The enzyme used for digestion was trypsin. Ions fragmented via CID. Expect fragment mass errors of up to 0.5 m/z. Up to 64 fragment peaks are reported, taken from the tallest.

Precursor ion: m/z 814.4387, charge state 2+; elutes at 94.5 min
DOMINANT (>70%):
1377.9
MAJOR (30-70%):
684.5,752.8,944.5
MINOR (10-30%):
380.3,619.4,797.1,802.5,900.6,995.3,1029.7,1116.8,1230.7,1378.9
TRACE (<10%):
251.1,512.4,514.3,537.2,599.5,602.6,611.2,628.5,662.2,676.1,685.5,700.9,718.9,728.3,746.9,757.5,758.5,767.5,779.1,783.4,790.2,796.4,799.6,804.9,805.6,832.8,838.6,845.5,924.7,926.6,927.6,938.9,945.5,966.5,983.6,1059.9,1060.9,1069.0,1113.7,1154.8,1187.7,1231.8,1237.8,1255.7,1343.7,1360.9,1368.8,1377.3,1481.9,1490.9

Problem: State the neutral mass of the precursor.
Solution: A neutral mass of 1626.863 Da follows from (m/z − 1.00728) × 2.

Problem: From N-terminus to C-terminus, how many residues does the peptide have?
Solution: The peptide has 14 residues.

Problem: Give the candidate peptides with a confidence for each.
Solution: HIFNSETDPITLIK
Match confidence: secure, 99%
Other contenders: nothing close

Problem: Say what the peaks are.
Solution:
- y6, 684.5
- y7, 799.6
- y8, 900.6
- y9, 1029.7
- y10, 1116.8
- y11, 1230.7
- y12, 1377.9
- y13, 1490.9
- b2, 251.1
- b4, 512.4
- b5, 599.5
- b6, 728.3
- b8, 944.5
- b10, 1154.8
- b11, 1255.7
- b12, 1368.8
- b13, 1481.9
- y12-NH3, 1360.9
- b3-H2O, 380.3
- b8-H2O, 926.6
- b11-H2O, 1237.8
- b11-H2O++, 619.4
- b12-H2O++, 676.1
- precursor-H2O++, 805.6
- y6 isotope, 685.5
- b8 isotope, 945.5
- y11 isotope, 1231.8
- y12 isotope, 1378.9

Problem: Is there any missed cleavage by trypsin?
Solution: The peptide contains none.

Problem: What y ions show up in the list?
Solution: y6, y7, y8, y9, y10, y11, y12 and y13.

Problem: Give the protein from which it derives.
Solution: Uncharacterized protein (NWMN_0632, A0A0H3K7D8), residues 162 to 175.

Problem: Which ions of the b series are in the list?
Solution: b2, b4, b5, b6, b8, b10, b11, b12 and b13.